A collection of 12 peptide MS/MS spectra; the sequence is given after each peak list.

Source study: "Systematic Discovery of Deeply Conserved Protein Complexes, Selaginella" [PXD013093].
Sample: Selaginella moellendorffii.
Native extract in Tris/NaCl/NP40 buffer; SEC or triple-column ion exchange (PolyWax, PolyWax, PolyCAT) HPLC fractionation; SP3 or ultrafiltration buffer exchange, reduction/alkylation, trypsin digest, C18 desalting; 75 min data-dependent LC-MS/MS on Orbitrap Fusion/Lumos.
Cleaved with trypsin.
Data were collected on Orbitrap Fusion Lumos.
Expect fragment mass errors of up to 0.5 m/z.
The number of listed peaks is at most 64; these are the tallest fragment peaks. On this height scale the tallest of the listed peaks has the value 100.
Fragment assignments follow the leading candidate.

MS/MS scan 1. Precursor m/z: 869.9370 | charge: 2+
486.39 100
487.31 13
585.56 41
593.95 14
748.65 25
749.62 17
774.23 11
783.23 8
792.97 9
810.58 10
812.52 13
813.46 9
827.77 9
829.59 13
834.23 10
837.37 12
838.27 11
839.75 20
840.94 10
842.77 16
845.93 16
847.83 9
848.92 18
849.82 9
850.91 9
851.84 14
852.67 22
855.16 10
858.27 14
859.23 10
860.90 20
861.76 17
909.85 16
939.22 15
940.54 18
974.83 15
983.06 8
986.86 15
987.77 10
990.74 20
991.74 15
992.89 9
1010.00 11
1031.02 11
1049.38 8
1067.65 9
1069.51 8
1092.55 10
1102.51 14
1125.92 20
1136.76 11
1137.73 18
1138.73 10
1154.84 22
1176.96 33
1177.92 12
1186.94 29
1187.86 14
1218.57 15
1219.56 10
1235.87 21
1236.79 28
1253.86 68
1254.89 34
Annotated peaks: y4 = 486.39, b11 = 1253.86, y5 = 585.56, b11 isotope = 1254.89, y10 = 1176.96, b11-NH3 = 1236.79, y6 = 748.65, b10 = 1154.84, b11-H2O = 1235.87, y8 = 990.74, b10-NH3 = 1137.73, y4 isotope = 487.31, y10 isotope = 1177.92, b10-H2O = 1136.76, b10-NH3 isotope = 1138.73
Leading candidate: AENTFGEELYVPLTR
Conf.: 0.99
Neutral mass: 1737.859 Da

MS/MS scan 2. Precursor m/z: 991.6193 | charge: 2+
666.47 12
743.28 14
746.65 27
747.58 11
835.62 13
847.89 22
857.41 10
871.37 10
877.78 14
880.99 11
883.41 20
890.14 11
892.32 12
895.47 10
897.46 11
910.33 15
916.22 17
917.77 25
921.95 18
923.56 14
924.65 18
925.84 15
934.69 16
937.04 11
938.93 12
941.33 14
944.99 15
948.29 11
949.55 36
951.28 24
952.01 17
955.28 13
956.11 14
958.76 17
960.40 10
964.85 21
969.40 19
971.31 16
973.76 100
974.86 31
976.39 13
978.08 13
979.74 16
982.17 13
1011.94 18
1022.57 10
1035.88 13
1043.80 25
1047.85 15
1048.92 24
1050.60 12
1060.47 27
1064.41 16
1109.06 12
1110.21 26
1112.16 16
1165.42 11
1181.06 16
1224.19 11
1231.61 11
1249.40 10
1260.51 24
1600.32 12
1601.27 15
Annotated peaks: y6 = 746.65, b10-H2O or y8-NH3 = 917.77, b11 = 1048.92, y7 = 847.89, y8 = 934.69, y15 isotope = 1601.27, y9 = 1047.85, y15 = 1600.32, y6 isotope = 747.58
Leading candidate: VAIVPAALSLLSTPLLLYK
Conf.: 0.90
Neutral mass: 1981.224 Da

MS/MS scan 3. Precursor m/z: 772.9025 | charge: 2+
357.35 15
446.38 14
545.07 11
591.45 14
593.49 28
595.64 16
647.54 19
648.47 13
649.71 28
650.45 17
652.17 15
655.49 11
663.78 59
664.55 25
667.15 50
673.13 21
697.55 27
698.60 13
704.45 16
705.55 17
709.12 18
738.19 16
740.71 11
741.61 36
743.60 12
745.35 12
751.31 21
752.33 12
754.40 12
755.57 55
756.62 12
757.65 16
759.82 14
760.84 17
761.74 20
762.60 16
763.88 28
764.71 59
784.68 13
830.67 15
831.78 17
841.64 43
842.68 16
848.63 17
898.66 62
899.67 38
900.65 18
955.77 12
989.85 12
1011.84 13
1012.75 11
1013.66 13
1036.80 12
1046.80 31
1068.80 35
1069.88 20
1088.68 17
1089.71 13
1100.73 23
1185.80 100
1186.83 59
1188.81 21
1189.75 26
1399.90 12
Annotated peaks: y9 = 898.66, y8 = 841.64, y9 isotope = 899.67, y11 = 1068.80, y6 = 697.55, y13(2+) = 673.13, b12 = 1188.81, y11 isotope = 1069.88, b6 = 647.54, b9 = 848.63, b7 = 704.45, y8 isotope = 842.68, b9-H2O = 830.67, y3 = 357.35, y10 = 1011.84, y7 = 784.68, y6 isotope = 698.60, b8-H2O = 743.60
Leading candidate: AEYLGLGGSPDQPLK
Conf.: 0.99
Taxon: Selaginella moellendorffii
Neutral mass: 1543.790 Da

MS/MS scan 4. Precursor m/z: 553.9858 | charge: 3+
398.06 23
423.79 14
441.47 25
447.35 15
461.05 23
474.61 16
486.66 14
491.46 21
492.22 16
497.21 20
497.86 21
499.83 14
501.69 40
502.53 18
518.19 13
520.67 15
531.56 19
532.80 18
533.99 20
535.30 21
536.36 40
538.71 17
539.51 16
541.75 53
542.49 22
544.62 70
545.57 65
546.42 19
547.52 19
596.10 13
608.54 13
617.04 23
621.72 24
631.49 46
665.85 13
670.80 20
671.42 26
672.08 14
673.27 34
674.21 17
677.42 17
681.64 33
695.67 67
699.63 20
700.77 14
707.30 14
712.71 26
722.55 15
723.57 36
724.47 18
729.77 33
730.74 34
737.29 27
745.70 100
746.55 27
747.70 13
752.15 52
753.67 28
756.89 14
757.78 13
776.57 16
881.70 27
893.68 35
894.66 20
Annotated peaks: y13(2+) = 745.70, y12(2+) = 681.64, y11(2+) = 617.04, b11(2+) = 596.10
Leading candidate: AVQELGHNVEIILPK
Conf.: 0.95
Taxon: Selaginella moellendorffii
Neutral mass: 1658.936 Da

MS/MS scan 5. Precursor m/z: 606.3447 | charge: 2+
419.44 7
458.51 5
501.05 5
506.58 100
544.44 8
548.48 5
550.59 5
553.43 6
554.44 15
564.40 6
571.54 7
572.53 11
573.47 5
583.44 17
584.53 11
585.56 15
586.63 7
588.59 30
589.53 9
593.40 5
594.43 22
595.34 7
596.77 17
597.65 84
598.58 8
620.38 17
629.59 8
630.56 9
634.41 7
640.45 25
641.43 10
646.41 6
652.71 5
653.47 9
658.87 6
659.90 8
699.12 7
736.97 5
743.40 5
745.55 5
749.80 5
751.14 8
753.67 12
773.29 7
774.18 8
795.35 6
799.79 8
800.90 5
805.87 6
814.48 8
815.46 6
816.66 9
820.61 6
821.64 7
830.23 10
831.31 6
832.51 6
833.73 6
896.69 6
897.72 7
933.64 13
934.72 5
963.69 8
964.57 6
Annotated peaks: parent-H2O(2+) = 597.65, y7 = 640.45, y6 = 583.44, b5-H2O = 554.44, y8 = 753.67, b5 = 572.53, y7 isotope = 641.43, a5 = 544.44, b6 = 629.59, b5 isotope = 573.47
Leading candidate: MTLLLGPPNAGK
Conf.: 0.90
Neutral mass: 1210.675 Da

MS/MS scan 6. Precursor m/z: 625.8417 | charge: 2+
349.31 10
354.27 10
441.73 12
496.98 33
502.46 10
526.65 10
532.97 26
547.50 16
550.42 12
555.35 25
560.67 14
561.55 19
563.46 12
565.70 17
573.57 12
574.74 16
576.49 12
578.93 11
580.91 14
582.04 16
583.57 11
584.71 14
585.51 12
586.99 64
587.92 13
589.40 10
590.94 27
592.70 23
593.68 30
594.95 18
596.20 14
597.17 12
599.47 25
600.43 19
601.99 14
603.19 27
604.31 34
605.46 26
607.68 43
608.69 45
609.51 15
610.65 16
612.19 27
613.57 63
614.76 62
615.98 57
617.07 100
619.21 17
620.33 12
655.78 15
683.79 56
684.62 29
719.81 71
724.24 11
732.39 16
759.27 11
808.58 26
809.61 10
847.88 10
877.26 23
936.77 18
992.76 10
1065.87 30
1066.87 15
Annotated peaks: parent-H2O(2+) = 617.07, y6 = 604.31, y10 = 1065.87, y8 = 808.58, y9 = 936.77, y10 isotope = 1066.87, y8 isotope = 809.61
Leading candidate: GKEQGFTVSVAK
Conf.: 0.98
Neutral mass: 1249.669 Da

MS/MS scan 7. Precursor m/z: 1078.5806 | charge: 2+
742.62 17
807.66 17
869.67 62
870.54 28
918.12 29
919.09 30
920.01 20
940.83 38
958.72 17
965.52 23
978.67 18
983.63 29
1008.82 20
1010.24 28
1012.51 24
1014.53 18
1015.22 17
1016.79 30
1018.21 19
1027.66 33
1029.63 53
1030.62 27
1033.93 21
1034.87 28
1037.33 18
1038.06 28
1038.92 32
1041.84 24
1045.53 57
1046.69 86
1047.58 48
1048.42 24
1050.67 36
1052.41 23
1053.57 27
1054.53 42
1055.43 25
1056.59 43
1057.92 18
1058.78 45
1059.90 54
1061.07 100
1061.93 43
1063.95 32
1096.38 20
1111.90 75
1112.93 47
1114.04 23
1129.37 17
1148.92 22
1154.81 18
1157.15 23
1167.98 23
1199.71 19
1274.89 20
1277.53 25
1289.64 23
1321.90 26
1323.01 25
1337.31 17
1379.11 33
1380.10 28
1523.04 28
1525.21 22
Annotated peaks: y11 = 1111.90, y11 isotope = 1112.93, y14 = 1379.11, y16 = 1523.04, y14 isotope = 1380.10, y13 = 1321.90, y13 isotope = 1323.01, a9 = 807.66, y7 = 742.62
Leading candidate: SGQLFTGSGPLPNASGQLLGVR
Conf.: 0.90
Neutral mass: 2155.147 Da

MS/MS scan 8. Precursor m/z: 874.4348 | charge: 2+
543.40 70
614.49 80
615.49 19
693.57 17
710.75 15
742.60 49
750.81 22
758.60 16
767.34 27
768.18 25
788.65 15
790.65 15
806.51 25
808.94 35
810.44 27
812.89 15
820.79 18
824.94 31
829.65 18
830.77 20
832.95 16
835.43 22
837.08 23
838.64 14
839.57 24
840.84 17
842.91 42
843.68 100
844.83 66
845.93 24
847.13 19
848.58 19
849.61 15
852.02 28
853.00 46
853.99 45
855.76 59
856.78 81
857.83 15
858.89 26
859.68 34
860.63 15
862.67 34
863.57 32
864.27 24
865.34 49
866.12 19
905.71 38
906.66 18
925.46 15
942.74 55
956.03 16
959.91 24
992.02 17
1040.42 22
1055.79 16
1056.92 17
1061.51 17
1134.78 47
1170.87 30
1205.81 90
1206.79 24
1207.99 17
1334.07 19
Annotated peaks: y8 = 843.68, b11 = 1205.81, y6 = 614.49, y5 = 543.40, y8 isotope = 844.83, y9 = 942.74, parent-H2O(2+) = 865.34, y7 = 742.60, b10 = 1134.78, b8 = 905.71, y11 = 1170.87, y14(2+) = 767.34, b7 = 806.51, b11 isotope = 1206.79, y6 isotope = 615.49, b8 isotope = 906.66, b6 = 693.57, y10 = 1055.79, b7-H2O = 788.65
Leading candidate: SQQAYDIVTQAPEAAR
Conf.: 0.99
Neutral mass: 1746.855 Da

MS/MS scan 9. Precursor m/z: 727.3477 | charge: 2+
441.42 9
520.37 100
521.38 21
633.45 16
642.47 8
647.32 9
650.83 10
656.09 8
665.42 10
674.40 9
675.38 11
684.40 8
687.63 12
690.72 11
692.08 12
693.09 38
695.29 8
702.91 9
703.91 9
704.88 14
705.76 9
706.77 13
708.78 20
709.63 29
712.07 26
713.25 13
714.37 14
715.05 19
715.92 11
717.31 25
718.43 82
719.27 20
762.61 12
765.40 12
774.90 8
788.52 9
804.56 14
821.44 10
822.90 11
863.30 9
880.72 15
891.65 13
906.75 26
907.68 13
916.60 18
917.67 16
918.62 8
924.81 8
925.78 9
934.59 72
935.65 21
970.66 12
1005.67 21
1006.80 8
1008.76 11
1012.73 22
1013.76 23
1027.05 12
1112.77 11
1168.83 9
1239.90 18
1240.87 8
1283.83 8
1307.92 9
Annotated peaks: y4 = 520.37, parent-H2O(2+) = 718.43, b8 = 934.59, y4 isotope = 521.38, y8 = 1005.67, b8 isotope = 935.65, b8-H2O = 916.60, y5 = 633.45, y7 = 891.65, y6 = 762.61, b6-NH3 = 675.38, b7 = 821.44, y9 = 1168.83, b11 = 1307.92, b6-H2O = 674.40, y10 = 1283.83, y10(2+) = 642.47, y8 isotope = 1006.80
Leading candidate: GIDYNEEIPFEK
Conf.: 0.99
Neutral mass: 1452.681 Da

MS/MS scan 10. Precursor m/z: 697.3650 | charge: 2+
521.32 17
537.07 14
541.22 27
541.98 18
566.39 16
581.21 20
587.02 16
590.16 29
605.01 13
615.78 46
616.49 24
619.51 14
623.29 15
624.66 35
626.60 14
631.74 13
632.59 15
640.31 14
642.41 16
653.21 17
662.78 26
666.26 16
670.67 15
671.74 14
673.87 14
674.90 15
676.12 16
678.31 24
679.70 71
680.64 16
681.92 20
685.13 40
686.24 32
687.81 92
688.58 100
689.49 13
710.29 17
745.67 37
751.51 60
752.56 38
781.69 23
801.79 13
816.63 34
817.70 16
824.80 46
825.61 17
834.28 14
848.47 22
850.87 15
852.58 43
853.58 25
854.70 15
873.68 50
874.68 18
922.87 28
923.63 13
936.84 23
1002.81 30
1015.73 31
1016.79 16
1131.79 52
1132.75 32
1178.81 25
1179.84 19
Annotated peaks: parent-H2O(2+) = 688.58, y11 = 1131.79, y9 = 873.68, y8 = 816.63, y11 isotope = 1132.75, y10 = 1002.81, y9 isotope = 874.68, b4 = 521.32, y8 isotope = 817.70
Leading candidate: YVEEGPTTSLLGK
Conf.: 0.98
Taxon: Selaginella moellendorffii
Neutral mass: 1392.715 Da

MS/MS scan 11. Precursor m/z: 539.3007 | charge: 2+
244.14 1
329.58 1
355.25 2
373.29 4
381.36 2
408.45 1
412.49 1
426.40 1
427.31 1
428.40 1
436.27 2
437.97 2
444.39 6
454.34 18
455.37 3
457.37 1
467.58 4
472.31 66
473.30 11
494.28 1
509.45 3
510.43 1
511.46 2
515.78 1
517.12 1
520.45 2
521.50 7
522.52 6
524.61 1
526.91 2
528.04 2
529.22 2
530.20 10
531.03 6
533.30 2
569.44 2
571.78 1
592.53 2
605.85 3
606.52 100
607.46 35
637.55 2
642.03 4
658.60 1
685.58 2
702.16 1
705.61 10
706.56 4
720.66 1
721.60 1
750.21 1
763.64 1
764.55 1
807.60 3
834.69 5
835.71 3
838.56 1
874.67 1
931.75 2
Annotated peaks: y6 = 606.52, b5 = 472.31, y6 isotope = 607.46, b5-H2O = 454.34, b5 isotope = 473.30, parent-H2O(2+) = 530.20, y7 = 705.61, a5 = 444.39, y8 = 834.69, b4 = 373.29, y9(2+) = 467.58, y7 isotope = 706.56, y5 = 509.45, y8 isotope = 835.71, b6 = 569.44, y5 isotope = 510.43
Leading candidate: GSVEVPPPPAK
Conf.: 0.99
Taxon: Selaginella moellendorffii
Neutral mass: 1076.587 Da

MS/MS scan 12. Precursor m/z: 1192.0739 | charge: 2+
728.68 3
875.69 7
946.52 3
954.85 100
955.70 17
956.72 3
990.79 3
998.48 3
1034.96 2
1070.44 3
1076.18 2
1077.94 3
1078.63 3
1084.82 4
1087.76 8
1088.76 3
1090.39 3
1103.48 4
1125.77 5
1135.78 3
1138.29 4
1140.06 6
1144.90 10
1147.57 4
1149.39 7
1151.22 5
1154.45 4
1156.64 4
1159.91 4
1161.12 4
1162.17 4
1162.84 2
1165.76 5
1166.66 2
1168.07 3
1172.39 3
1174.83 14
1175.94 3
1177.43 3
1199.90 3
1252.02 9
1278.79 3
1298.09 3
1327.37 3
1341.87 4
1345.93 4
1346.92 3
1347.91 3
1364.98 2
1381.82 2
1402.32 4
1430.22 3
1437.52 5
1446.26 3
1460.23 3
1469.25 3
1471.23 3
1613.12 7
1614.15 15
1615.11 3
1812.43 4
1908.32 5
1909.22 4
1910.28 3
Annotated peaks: y17(2+) = 954.85, y9 = 1087.76, y14 = 1613.12, y7 = 875.69, y17 = 1908.32, y11 = 1345.93, y17 isotope = 1909.22, y10-NH3 = 1199.90, y8 = 990.79, b13-H2O = 1278.79, y9 isotope = 1088.76, y11 isotope = 1346.92, y6 = 728.68
Leading candidate: ESSTAPPTPAVEEPDFPDEIVR
Conf.: 0.90
Taxon: Selaginella moellendorffii
Neutral mass: 2382.133 Da